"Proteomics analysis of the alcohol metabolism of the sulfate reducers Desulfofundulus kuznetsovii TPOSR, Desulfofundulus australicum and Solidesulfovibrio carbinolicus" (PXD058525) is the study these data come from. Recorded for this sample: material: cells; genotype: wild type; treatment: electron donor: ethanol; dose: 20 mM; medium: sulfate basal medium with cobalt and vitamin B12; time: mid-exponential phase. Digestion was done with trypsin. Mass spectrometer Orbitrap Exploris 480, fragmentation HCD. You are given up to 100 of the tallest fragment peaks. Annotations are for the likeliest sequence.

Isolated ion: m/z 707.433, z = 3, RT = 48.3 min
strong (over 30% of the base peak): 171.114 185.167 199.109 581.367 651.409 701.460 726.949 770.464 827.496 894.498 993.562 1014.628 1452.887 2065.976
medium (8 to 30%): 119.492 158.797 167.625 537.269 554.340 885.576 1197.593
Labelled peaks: 171.114 a2, 199.109 b2, 581.367 b6, 701.460 y6, 726.949 y13++, 770.464 y14++, 885.576 y8, 894.498 b9, 993.562 b10, 1014.628 y9, 1452.887 y13
ID: TPVGLISPEVLEALN(+0.98)LVVKK (prob. 80%)